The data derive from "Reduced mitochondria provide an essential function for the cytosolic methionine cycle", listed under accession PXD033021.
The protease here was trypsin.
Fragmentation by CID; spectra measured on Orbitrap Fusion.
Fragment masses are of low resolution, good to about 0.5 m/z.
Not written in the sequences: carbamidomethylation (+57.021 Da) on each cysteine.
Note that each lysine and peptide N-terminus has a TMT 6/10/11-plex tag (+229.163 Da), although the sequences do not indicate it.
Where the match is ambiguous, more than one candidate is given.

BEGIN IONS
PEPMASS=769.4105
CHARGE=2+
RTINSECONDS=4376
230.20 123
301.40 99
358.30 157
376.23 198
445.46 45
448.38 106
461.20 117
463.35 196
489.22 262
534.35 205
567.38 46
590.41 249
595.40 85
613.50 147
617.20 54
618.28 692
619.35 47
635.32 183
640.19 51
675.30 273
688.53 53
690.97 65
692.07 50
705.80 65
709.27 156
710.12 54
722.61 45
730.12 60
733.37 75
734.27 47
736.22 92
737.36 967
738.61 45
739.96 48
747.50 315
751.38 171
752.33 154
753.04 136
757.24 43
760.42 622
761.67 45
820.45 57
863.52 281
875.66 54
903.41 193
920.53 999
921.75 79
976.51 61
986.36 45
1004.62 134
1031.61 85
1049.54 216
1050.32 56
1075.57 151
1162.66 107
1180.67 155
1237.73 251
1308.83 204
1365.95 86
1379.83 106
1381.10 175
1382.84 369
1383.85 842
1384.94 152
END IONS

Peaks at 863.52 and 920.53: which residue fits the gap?
The gap equals 57.01 and corresponds to glycine (G), which has a residue mass of 57.02.

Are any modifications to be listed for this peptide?
Nope.

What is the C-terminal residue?
K, lysine.

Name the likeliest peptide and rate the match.
AGMEGPMTASK
ID confidence: secure, 99%
Other contenders: none

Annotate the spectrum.
376.23,y1 +K
463.35,y2 +S
534.35,y3 +A
635.32,y4 +T
863.52,y6 +PM
920.53,y7 +G
1049.54,y8 +E
1180.67,y9 +M
1237.73,y10 +G
489.22,b3 +AGM
618.28,b4 +E
675.30,b5 +G
903.41,b7 +PM
1004.62,b8 +T
1075.57,b9 +A
1031.61,y8-H2O
986.36,b8-H2O
461.20,a3
590.41,a4
976.51,a8
358.30,b2 or y1-H2O
1162.66,b10 or y9-H2O
760.42,prec-H2O²⁺

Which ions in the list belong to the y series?
y1, y2, y3, y4, y6, y7, y8, y9 and y10.

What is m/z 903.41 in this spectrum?
m/z 903.41 is identified as b7, representing the first 7 residues (AGMEGPM), charge 1+.

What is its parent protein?
DEAD-box ATP-dependent RNA helicase 28 (PAPYR_582, A0ABQ8UTZ3), residues 753 to 763.